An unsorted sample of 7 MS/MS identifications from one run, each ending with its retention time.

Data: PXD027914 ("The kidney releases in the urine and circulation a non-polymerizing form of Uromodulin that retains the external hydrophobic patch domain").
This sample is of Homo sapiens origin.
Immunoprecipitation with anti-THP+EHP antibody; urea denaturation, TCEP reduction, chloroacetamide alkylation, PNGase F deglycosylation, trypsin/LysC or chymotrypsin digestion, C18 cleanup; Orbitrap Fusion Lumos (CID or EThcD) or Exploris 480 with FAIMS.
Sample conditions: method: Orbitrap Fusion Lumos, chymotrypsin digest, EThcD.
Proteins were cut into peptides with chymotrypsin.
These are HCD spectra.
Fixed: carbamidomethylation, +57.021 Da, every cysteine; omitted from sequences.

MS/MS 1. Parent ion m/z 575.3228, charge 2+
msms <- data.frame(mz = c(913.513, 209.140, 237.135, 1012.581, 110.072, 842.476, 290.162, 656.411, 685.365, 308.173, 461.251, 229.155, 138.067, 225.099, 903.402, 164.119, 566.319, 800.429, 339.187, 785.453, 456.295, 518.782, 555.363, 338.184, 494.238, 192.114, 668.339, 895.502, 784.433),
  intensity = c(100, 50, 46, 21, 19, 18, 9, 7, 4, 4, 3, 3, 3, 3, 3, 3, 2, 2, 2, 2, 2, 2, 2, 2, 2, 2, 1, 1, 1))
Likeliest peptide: HVAGETVARPL
How sure: 0.99
Fragment matches: 229.16 = y2+, 456.30 = y4+, 555.36 = y5+, 656.41 = y6+, 785.45 = y7+, 842.48 = y8+, 913.51 = y9+, 1012.58 = y10+, 237.14 = b2+, 308.17 = b3+, 494.24 = b5+, 461.25 = b9++, 895.50 = y9-H2O+, 290.16 = b3-H2O+, 209.14 = a2+, 566.32 = precursor-H2O++, 110.07 = imm. H
Retention time: 15.2 min

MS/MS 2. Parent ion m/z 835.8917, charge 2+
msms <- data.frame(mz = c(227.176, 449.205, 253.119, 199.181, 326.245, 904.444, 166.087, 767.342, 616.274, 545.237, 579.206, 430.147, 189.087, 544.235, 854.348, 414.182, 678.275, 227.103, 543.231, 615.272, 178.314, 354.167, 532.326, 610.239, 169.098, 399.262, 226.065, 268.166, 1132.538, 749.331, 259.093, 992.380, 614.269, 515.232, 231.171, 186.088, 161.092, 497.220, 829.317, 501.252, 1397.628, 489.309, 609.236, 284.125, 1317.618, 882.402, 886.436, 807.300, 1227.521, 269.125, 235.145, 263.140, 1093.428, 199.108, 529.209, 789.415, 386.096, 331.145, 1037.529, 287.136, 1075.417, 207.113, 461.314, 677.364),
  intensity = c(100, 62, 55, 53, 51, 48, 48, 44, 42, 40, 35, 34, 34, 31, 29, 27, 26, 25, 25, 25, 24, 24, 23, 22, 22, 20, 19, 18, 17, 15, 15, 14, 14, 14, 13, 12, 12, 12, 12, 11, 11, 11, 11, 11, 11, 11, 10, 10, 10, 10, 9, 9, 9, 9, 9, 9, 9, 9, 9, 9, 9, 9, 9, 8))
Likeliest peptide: LIVYGDQDPMGQTSF
How sure: 0.99
Fragment matches: 166.09 = y1+, 253.12 = y2+, 354.17 = y3+, 767.34 = y7+, 227.18 = b2+, 326.25 = b3+, 489.31 = b4+, 789.42 = b7+, 904.44 = b8+, 1132.54 = b10+, 1317.62 = b12+, 749.33 = y7-H2O+, 886.44 = b8-H2O+, 199.18 = a2+, 461.31 = a4+, 269.13 = int. GQT-H2O, 287.14 = int. GQT, 414.18 = int. PMGQ, 515.23 = int. PMGQT
Retention time: 112.0 min

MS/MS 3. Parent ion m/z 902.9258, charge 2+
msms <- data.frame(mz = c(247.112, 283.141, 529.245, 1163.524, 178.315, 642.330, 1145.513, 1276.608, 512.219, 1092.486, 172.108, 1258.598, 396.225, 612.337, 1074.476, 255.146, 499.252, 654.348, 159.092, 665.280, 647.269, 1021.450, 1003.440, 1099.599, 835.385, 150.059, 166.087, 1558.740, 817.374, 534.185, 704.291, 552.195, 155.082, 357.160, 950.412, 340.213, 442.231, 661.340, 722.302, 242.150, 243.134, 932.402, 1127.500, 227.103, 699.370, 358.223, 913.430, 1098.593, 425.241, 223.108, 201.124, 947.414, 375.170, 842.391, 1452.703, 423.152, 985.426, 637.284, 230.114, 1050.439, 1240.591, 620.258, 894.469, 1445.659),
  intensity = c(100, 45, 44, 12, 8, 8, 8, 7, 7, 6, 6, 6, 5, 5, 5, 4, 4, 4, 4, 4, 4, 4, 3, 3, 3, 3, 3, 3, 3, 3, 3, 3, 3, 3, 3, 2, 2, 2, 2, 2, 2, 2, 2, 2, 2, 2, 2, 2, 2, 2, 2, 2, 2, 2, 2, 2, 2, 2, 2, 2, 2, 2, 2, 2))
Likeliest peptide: SYGDEIGLDAAALPGQPM
How sure: 0.99
Fragment matches: 150.06 = y1+, 247.11 = y2+, 375.17 = y3+, 529.25 = y5+, 642.33 = y6+, 423.15 = b4+, 552.20 = b5+, 665.28 = b6+, 722.30 = b7+, 835.39 = b8+, 950.41 = b9+, 1021.45 = b10+, 1092.49 = b11+, 1163.52 = b12+, 1276.61 = b13+, 1558.74 = b16+, 357.16 = y3-H2O+, 512.22 = y5-NH3+, 534.19 = b5-H2O+, 647.27 = b6-H2O+, 704.29 = b7-H2O+, 817.37 = b8-H2O+, 932.40 = b9-H2O+, 1003.44 = b10-H2O+, 1074.48 = b11-H2O+, 1145.51 = b12-H2O+, 1258.60 = b13-H2O+, 223.11 = a2+, 637.28 = a6+, 155.08 = int. PG, 243.13 = int. EI, 283.14 = int. PGQ, 396.23 = int. LPGQ
Retention time: 124.1 min

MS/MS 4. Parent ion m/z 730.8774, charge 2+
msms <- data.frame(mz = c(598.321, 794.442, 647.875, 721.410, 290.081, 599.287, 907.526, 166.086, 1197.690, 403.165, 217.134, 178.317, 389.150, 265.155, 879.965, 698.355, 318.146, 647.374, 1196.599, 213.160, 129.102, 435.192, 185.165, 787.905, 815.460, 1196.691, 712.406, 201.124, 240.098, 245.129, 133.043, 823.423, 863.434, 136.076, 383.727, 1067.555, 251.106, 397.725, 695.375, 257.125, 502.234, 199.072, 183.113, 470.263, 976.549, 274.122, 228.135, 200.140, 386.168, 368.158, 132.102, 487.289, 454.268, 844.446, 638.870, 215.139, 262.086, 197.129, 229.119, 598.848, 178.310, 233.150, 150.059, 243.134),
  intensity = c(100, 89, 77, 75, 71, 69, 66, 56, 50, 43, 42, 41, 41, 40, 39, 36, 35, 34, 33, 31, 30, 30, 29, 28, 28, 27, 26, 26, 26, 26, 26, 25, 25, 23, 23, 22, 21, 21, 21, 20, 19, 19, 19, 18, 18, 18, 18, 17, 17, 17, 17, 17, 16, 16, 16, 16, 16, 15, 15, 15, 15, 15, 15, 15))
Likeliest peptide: VIEQQPVLCEVF
How sure: 0.99
Fragment matches: 166.09 = y1+, 265.16 = y2+, 863.43 = y7+, 213.16 = b2+, 470.26 = b4+, 598.32 = b5+, 695.38 = b6+, 794.44 = b7+, 907.53 = b8+, 1067.56 = b9+, 1196.60 = b10+, 185.17 = a2+, 368.16 = int. EQQ-H2O, 386.17 = int. EQQ, 389.15 = int. CEV, 403.17 = int. LCE, 502.23 = int. VLCE, 599.29 = int. PVLCE, 698.36 = int. PVLCEV, 133.04 = imm. C(cam)
Retention time: 119.6 min

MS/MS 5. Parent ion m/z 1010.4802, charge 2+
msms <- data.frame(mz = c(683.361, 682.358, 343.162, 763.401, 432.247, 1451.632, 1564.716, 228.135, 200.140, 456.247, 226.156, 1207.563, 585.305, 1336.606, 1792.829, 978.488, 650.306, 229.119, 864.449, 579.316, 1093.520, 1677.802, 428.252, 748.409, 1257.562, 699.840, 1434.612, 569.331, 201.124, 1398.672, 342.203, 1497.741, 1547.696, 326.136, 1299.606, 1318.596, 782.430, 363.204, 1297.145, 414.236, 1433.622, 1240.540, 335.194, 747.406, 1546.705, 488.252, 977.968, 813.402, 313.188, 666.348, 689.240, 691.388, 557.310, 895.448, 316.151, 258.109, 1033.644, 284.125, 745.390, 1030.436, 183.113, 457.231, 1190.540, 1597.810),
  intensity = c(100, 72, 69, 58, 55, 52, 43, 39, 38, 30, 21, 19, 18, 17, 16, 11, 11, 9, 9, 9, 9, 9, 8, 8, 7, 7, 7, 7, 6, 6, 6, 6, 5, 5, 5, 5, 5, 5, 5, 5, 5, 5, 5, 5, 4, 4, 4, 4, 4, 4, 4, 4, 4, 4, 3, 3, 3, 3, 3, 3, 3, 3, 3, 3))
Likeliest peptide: NIDILDENDNTPSFPKST
How sure: 0.99
Fragment matches: 335.19 = y3+, 432.25 = y4+, 579.32 = y5+, 666.35 = y6+, 763.40 = y7+, 864.45 = y8+, 978.49 = y9+, 1093.52 = y10+, 1207.56 = y11+, 1336.61 = y12+, 1451.63 = y13+, 1564.72 = y14+, 1677.80 = y15+, 1792.83 = y16+, 228.14 = b2+, 343.16 = b3+, 456.25 = b4+, 569.33 = b5+, 813.40 = b7+, 1257.56 = b11+, 414.24 = y4-H2O+, 745.39 = y7-H2O+, 1190.54 = y11-NH3+, 1318.60 = y12-H2O+, 1433.62 = y13-H2O+, 1434.61 = y13-NH3+, 1546.71 = y14-H2O+, 1547.70 = y14-NH3+, 326.14 = b3-NH3+, 1240.54 = b11-NH3+, 200.14 = a2+, 428.25 = a4+, 201.12 = int. ID-CO, 226.16 = int. PK, 229.12 = int. ID, 313.19 = int. PKS, 342.20 = int. IDI, 457.23 = int. DILD, 557.31 = int. PSFPK
Retention time: 94.0 min

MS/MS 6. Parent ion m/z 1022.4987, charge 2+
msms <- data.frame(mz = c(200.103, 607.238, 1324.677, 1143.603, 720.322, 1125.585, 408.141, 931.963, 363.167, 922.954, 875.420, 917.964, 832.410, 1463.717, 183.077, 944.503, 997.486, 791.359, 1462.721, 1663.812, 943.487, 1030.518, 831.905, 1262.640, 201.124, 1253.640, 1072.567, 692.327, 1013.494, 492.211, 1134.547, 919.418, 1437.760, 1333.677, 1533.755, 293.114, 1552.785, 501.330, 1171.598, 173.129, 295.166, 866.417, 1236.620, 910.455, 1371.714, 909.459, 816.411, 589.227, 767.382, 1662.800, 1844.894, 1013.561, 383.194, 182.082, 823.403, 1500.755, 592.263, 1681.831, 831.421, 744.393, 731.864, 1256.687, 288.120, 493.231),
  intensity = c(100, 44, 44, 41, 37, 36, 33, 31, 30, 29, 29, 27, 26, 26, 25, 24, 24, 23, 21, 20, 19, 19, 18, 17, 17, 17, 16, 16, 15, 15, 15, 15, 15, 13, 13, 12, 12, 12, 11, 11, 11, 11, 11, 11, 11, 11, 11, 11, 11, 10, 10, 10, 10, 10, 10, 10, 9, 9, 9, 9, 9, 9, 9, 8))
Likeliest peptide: AQYEDIAQKSKAEAESLY
How sure: 0.99
Fragment matches: 182.08 = y1+, 295.17 = y2+, 910.46 = y8+, 997.49 = y9+, 1125.59 = y10+, 1253.64 = y11+, 1324.68 = y12+, 1437.76 = y13+, 1552.79 = y14+, 1681.83 = y15+, 1844.89 = y16+, 922.95 = y16++, 200.10 = b2+, 363.17 = b3+, 492.21 = b4+, 607.24 = b5+, 720.32 = b6+, 791.36 = b7+, 919.42 = b8+, 1134.55 = b10+, 1262.64 = b11+, 1333.68 = b12+, 1462.72 = b13+, 731.86 = b13++, 1533.76 = b14+, 767.38 = b14++, 1662.80 = b15+, 831.91 = b15++, 875.42 = b16++, 931.96 = b17++, 493.23 = y4-H2O+, 1236.62 = y11-NH3+, 1663.81 = y15-H2O+, 832.41 = y15-H2O++, 183.08 = b2-NH3+, 589.23 = b5-H2O+, 866.42 = b16-H2O++, 692.33 = a6+, 1013.49 = precursor-H2O++, 173.13 = int. SL-CO, 201.12 = int. SL, 288.12 = int. AES, 293.11 = int. YE, 408.14 = int. YED, 1463.72 = b13+ iso1
Retention time: 75.8 min

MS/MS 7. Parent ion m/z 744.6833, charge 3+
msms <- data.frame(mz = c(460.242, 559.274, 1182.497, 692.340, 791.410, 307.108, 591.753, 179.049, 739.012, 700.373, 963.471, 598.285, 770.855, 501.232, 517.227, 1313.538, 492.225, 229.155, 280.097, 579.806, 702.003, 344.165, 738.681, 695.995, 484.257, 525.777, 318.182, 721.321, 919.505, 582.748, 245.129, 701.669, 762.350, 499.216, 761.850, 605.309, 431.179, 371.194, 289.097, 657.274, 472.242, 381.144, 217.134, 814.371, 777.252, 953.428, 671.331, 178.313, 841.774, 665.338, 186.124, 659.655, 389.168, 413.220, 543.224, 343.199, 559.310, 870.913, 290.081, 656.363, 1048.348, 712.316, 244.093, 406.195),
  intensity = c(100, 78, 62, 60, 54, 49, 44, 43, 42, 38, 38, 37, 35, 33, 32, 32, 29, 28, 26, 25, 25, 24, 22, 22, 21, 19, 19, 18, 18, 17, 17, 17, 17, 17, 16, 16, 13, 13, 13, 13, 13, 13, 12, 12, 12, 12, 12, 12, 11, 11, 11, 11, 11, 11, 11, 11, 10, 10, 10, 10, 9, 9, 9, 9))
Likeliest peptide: EHRLECGANDMKVSLGKCQ
How sure: 0.99
Fragment matches: 307.11 = y2+, 492.23 = y4+, 605.31 = y5+, 692.34 = y6+, 791.41 = y7+, 919.51 = y8+, 525.78 = y9++, 701.67 = y18+++, 665.34 = b5+, 953.43 = b8+, 1182.50 = b10+, 591.75 = b10++, 1313.54 = b11+, 657.27 = b11++, 721.32 = b12++, 770.86 = b13++, 814.37 = b14++, 870.91 = b15++, 963.47 = b17++, 289.10 = y2-H2O+, 290.08 = y2-NH3+, 582.75 = b10-H2O++, 712.32 = b12-H2O++, 761.85 = b13-H2O++, 738.68 = precursor-H2O+++, 739.01 = precursor-NH3+++, 186.12 = int. GK, 702.00 = y18+++ iso1, 762.35 = b13-H2O++ iso1
Retention time: 25.1 min